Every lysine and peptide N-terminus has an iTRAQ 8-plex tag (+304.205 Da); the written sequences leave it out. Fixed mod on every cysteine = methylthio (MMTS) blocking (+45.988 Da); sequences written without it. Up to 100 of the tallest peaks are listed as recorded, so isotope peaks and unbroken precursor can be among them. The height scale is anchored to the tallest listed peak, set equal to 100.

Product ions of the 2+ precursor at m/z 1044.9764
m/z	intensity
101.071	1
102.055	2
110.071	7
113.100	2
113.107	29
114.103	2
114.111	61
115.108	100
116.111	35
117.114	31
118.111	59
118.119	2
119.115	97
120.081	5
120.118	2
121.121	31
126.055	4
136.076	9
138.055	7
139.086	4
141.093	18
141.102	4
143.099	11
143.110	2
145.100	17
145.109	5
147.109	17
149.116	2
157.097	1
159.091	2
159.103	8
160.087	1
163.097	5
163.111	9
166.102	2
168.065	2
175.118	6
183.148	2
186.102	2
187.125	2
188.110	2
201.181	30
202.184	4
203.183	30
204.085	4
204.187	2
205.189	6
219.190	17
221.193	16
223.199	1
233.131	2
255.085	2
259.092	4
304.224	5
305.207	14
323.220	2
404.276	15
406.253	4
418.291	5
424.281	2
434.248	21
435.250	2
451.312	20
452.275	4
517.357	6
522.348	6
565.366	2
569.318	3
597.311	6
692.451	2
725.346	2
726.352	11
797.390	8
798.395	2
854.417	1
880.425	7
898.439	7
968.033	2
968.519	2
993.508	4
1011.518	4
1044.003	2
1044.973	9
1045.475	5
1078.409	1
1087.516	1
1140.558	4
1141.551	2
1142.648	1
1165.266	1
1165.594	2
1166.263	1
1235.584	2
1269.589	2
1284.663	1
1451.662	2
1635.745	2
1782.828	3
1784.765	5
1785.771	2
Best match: EYEATLEECCAK
Assignment confidence: very strong
PTMs: only the fixed ones; Theoretical neutral mass: 2087.9497 Da; Matched intensity: 63%; Cleavages seen: 10 of 11; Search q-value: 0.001; Order not fixed by the main ion series: none
Peak annotations: 451.312 [y(1)] | 522.348 [y(2)] | 434.248 [b(1)] | 597.311 [b(2)] | 726.352 [b(3)] | 797.390 [b(4)] | 898.439 [b(5)] | 1011.518 [b(6)] | 1140.558 [b(7)] | 1269.589 [b(8)] | 880.425 [b(5)-H2O] | 993.508 [b(6)-H2O] | 406.253 [a(1)] | 569.318 [a(2)] | 1044.973 [precursor^2] | 102.055 [Imm-E] | 136.076 [Imm-Y] | 305.207 [intact tag] | 113.107 [tag reporter] | 114.103 [tag reporter] | 114.111 [tag reporter] | 115.108 [tag reporter] | 116.111 [tag reporter] | 117.114 [tag reporter] | 118.111 [tag reporter] | 118.119 [tag reporter] | 119.115 [tag reporter] | 120.118 [tag reporter] | 121.121 [tag reporter] | 435.250 [b(1) M+1] | 798.395 [b(4) M+1] | 1045.475 [precursor^2 M+1]

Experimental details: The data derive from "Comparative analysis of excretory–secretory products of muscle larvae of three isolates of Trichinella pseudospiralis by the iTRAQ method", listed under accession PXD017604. The sample analysed here came from Trichinella pseudospiralis. Sample details: material: excretory-secretory products of muscle larvae; time: muscle larva stage; isolates mixed: USA, Australia, Russia (2 channels each). The digestion used trypsin. The spectra were recorded on Q Exactive.